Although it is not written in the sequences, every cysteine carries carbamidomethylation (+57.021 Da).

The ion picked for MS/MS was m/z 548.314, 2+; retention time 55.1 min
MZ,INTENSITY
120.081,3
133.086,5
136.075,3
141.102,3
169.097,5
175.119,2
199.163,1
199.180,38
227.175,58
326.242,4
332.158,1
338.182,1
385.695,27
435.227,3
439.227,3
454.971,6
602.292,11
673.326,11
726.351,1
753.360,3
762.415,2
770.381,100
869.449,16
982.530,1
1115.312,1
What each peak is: 175.12 [y1]; 338.18 [y2]; 439.23 [y3]; 602.29 [y4]; 673.33 [y5]; 770.38 [y6]; 385.70 [y6^2+]; 869.45 [y7]; 435.23 [y7^2+]; 982.53 [y8]; 227.18 [b2]; 326.24 [b3]; 753.36 [y6-NH3]; 199.18 [a2]; 141.10 [int. PA-CO]; 169.10 [int. PA]; 332.16 [int. PAY]; 136.08 [imm. Y]
Best match: LLVPAYTYR [near certain, 99%]
PTMs: none
Calculated mass: 1094.6124 Da
Intensity explained: 94%
Bond coverage: 8 of 8
Protein's organism: Homo sapiens
Neutral mass: 1094.613 Da
Order not shown by the fragments: none

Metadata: This one is from Homo sapiens. Protease: trypsin. The technique used to fragment the peptides was HCD.